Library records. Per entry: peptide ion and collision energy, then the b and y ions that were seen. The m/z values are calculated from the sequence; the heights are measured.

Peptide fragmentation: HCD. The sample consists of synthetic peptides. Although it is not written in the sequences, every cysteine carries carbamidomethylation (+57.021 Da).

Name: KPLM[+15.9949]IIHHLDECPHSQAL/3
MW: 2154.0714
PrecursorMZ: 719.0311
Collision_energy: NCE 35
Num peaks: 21
132.102 65 y1
203.139 20 y2
226.155 49 b2
339.239 20 b3
418.230 13 y4
425.254 14 b7++
486.274 15 b4
493.784 37 b8++
550.326 23 b9++
555.289 34 y5
607.839 25 b10++
652.341 83 y6
653.796 31 y11++
672.361 21 b11++
712.443 13 b6
752.376 34 b12++
812.372 14 y7
849.502 100 b7
1056.442 27 y9
1169.526 21 y10
1306.584 17 y11

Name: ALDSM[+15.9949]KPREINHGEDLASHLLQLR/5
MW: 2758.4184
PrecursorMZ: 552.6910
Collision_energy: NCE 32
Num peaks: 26
175.119 26 y1
185.128 41 b2
288.203 10 y2
300.155 9 b3
390.248 22 y6++
416.262 32 y3
433.764 20 y7++
458.239 6 b8++
469.283 13 y8++
496.935 15 y13+++
522.761 7 b9++
525.825 21 y9++
529.346 100 y4
570.602 7 b15+++
583.338 12 y10++
636.324 26 b11++
642.430 65 y5
647.859 13 y11++
676.370 43 y12++
700.043 38 y18+++
742.742 9 y19+++
744.900 13 y13++
779.489 13 y6
855.399 11 b15++
866.521 18 y7
937.558 10 y8

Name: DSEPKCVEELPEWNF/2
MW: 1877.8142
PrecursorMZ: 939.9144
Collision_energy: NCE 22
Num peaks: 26
166.086 1 y1
280.129 16 y2
332.109 1 b3
466.208 13 y3
537.724 1 b9++
557.257 1 b5
594.266 3 b10++
595.251 2 y4
642.792 2 b11++
692.304 100 y5
707.314 6 b12++
717.287 2 b6
774.364 24 y12++
800.353 12 b13++
805.388 14 y6
816.356 6 b7
838.885 2 y13++
857.375 18 b14++
934.430 3 y7
945.398 5 b8
1063.473 2 y8
1074.441 13 b9
1187.525 74 b10
1284.578 1 b11
1413.620 9 b12
1599.700 2 b13

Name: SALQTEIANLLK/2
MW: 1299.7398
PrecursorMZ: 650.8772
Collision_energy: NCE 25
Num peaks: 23
147.113 17 y1
159.076 16 b2
260.197 18 y2
272.160 34 b3
373.281 8 y3
400.219 21 b4
487.324 16 y4
501.267 10 b5
515.301 22 y9++
558.361 32 y5
571.843 33 y10++
607.361 1 y11++
630.309 10 b6
671.445 32 y6
743.393 7 b7
800.488 35 y7
814.430 3 b8
901.535 100 y8
928.473 3 b9
1029.594 35 y9
1041.557 8 b10
1142.678 6 y10
1154.642 4 b11

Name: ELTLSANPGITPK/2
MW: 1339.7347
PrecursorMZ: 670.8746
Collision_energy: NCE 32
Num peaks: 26
147.113 7 y1
243.134 41 b2
244.166 40 y2
306.689 1 y6++
344.182 32 b3
345.213 56 y3
363.711 1 y7++
399.229 1 y8++
442.745 1 y9++
457.266 2 b4
458.297 3 y4
499.287 2 y10++
515.319 4 y5
544.298 2 b5
549.811 1 y11++
612.372 79 y6
615.335 1 b6
726.414 28 y7
729.378 1 b7
797.452 38 y8
883.452 1 b9
884.484 100 y9
996.536 1 b10
997.568 29 y10
1097.584 1 b11
1098.615 29 y11

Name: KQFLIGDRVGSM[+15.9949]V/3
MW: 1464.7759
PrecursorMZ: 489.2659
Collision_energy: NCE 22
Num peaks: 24
118.086 14 y1
257.161 1 b2
259.160 1 b4++
265.122 3 y2
315.702 3 b5++
344.213 1 b6++
352.154 1 y3
404.229 2 b3
409.175 1 y4
418.700 1 y8++
475.242 1 y9++
479.777 4 b8++
508.244 1 y5
517.313 16 b4
529.311 5 b9++
557.822 7 b10++
601.338 29 b11++
630.397 3 b5
664.345 1 y6
674.856 100 b12++
779.372 1 y7
802.446 1 b7
836.393 8 y8
949.477 1 y9

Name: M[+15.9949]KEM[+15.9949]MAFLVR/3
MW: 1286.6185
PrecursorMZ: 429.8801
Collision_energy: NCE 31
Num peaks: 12
175.119 31 y1
274.187 21 y2
276.138 2 b2
276.611 9 b4++
342.132 2 b5++
387.271 35 y3
405.180 6 b3
534.340 100 y4
552.216 19 b4
605.377 27 y5
683.256 9 b5
736.417 6 y6

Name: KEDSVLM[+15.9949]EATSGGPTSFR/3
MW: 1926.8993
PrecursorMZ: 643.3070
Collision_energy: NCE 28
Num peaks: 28
175.119 8 y1
258.145 5 b2
304.164 29 y5++
322.187 6 y2
332.674 7 y6++
336.682 6 b6++
361.185 2 y7++
373.172 5 b3
404.701 9 y8++
409.219 9 y3
410.199 28 b7++
455.225 6 y9++
460.204 2 b4
474.721 28 b8++
559.272 27 b5
560.763 17 b10++
607.320 44 y5
664.341 40 y6
672.356 49 b6
721.363 100 y7
808.395 81 y8
819.392 24 b7
909.442 88 y9
948.434 39 b8
980.480 10 y10
1019.471 23 b9
1109.522 7 y11
1120.519 9 b10

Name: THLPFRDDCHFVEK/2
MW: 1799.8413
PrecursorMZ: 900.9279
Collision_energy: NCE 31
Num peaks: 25
147.113 8 y1
239.114 85 b2
276.155 17 y2
352.198 85 b3
375.224 29 y3
522.292 28 y4
571.756 7 b9++
640.285 98 b10++
659.351 6 y5
713.820 100 b11++
725.333 9 y11++
763.354 70 b12++
781.875 20 y12++
819.382 16 y6
827.875 67 b13++
850.404 8 y13++
867.447 10 b7
934.409 6 y7
982.474 42 b8
1142.505 16 b9
1279.564 24 b10
1426.632 19 b11
1449.658 61 y11
1525.700 11 b12
1562.742 11 y12

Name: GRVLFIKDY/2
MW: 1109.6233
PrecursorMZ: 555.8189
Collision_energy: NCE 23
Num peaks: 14
182.081 3 y1
214.130 1 b2
297.108 23 y2
407.769 4 b7++
425.203 17 y3
426.282 4 b4
465.282 100 b8++
538.287 5 y4
573.351 13 b5
685.356 3 y5
686.435 57 b6
814.530 29 b7
897.508 2 y7
929.557 1 b8

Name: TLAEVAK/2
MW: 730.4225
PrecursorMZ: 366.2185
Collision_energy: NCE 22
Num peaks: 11
147.113 2 y1
215.139 21 b2
218.150 5 y2
259.153 1 y5++
286.176 1 b3
315.695 4 y6++
317.218 5 y3
415.219 1 b4
446.261 5 y4
517.298 100 y5
630.382 12 y6